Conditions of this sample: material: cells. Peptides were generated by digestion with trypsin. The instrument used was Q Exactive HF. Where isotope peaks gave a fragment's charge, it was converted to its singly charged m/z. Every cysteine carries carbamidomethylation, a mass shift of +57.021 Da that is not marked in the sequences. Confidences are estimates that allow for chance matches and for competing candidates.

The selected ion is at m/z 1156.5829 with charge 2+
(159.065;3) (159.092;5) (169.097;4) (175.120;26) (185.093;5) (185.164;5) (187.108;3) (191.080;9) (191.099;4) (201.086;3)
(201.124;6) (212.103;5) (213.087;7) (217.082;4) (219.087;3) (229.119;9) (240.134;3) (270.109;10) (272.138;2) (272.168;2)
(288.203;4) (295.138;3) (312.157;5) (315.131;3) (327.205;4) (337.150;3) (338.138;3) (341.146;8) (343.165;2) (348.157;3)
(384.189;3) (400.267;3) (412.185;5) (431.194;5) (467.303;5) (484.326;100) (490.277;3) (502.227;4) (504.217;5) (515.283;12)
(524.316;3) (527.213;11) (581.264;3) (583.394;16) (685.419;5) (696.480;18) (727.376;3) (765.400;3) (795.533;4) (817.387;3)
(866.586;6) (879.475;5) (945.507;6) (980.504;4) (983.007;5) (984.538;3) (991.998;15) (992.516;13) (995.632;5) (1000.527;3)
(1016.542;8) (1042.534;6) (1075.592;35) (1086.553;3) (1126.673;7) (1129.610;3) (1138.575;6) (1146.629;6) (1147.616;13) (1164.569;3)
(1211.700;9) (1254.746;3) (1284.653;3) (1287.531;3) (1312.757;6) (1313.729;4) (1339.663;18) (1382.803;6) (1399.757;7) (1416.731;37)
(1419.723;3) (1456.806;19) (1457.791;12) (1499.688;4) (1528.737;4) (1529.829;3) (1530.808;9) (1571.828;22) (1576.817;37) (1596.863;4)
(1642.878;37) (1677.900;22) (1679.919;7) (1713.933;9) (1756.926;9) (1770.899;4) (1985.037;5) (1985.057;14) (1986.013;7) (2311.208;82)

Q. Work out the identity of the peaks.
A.
484.326 → y4
1642.878 → y16
175.120 → y1
1571.828 → y15
1456.806 → y14
696.480 → y6
583.394 → y5
991.998 → y20(2+)
527.213 → internal PDGAAD
270.109 → internal PDG
1211.700 → y11
341.146 → internal PDGA
1312.757 → y12
866.586 → y8
412.185 → internal PDGAA
995.632 → y9
983.007 → y20-H2O(2+)
467.303 → y4-NH3
312.157 → b3-H2O
288.203 → y2
217.082 → b2
581.264 → b6-H2O
315.131 → internal DGAA

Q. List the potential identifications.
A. ESLPDGAADGSTSEEAVLVPVLR
Probability: 99%

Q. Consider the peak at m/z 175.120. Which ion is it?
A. That's y1 at m/z 175.120, in other words the last residue (R), charge 1+.

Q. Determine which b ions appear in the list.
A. b2.

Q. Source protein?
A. Erythronolide synthase, modules 1 and 2 (eryA3, A0ABY3YTD1), residues 2371 to 2393.